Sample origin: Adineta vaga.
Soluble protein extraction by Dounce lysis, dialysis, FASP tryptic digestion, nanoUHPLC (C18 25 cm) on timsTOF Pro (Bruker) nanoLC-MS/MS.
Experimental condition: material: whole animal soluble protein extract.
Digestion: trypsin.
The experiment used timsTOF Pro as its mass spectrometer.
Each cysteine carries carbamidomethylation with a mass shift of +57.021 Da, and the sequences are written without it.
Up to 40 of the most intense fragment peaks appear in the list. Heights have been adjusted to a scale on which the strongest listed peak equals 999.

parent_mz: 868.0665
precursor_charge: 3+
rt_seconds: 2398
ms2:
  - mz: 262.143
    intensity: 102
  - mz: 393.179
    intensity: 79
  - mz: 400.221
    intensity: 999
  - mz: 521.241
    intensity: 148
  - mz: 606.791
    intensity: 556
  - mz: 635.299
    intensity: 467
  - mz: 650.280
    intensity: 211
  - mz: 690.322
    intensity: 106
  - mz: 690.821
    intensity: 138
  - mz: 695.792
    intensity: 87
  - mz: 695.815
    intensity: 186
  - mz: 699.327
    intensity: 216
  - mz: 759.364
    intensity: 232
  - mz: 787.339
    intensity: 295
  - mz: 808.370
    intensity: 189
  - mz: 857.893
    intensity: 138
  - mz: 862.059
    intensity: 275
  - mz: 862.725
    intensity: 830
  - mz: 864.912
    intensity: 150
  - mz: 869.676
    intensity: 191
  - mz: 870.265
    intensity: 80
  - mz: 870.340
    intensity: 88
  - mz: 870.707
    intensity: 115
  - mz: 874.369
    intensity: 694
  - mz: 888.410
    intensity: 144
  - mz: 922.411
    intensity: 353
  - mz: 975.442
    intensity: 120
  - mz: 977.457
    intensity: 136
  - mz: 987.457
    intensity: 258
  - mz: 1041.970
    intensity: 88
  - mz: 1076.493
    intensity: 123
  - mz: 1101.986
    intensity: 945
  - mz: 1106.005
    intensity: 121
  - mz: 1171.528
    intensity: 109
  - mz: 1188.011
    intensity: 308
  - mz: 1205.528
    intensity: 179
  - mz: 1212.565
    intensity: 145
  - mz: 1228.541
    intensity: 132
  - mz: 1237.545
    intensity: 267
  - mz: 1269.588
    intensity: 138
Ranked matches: unidentified